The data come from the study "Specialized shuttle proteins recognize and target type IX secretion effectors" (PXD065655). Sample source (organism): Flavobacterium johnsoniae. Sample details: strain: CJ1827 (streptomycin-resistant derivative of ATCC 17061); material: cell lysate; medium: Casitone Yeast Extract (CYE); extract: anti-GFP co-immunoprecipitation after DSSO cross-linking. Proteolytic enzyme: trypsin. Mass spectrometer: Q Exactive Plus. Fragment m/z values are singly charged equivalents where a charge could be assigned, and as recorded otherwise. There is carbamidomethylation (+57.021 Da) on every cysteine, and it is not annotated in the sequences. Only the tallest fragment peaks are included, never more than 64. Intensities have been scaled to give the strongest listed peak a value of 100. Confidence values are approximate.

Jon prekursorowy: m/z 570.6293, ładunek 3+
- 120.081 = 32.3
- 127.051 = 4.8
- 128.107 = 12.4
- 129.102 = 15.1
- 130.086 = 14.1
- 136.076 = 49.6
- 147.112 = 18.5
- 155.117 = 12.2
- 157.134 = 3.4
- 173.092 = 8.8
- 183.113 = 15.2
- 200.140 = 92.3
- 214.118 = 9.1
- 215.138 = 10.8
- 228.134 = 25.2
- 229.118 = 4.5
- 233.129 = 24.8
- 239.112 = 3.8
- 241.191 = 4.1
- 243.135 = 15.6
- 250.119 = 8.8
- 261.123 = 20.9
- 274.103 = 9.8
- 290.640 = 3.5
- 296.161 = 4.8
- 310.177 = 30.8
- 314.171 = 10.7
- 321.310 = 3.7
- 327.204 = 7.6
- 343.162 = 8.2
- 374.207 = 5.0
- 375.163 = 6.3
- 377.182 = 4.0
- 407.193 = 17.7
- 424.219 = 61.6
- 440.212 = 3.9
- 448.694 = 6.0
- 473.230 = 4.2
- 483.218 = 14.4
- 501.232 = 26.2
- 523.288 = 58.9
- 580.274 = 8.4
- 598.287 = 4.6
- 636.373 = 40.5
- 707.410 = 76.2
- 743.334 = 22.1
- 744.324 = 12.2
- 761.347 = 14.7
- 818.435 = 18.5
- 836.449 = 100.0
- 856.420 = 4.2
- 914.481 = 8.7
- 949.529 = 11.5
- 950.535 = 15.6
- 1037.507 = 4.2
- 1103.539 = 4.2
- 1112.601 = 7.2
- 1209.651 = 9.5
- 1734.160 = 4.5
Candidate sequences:
1) NIDGTPYIEALVNYK - 99%
Precursor mass error: -0.7 ppm; Bonds covered: 12 of 14; From protein: Outer membrane protein assembly factor BamB, contains PQQ-like beta-propeller repeat (SAMN05444388_103221, A0A1M5KWL2); Neutral mass: 1708.866 Da; Residues the ladder does not order: N1-I2, G4-T5
Identified fragments: y7 (836.45) | a2 (200.14) | y6 (707.41) | y3 (424.22) | y4 (523.29) | imm(Y) (136.08) | y5 (636.37) | y2 (310.18) | b5 (501.23) | b2 (228.13) | PY-28 internal (233.13) | b7-18 (743.33) | PY internal (261.12) | y7-18 (818.44) | y1 (147.11) | y3-17 (407.19) | IE internal (243.14) | y1-18 (129.10) | b7 (761.35) | b5-18 (483.22) | y1-17 (130.09) | b7-17 (744.32) | y8 (949.53) | IE-28 internal (215.14) | IEA internal (314.17) | DGT internal (274.10) | y10 (1209.65) | VN internal (214.12) | b6-18 (580.27) | b3 (343.16) | LVN internal (327.20) | y9 (1112.60) | PYI internal (374.21) | IEA-18 internal (296.16) | b6 (598.29) | ID internal (229.12) | b8-18 (856.42) | VNY internal (377.18)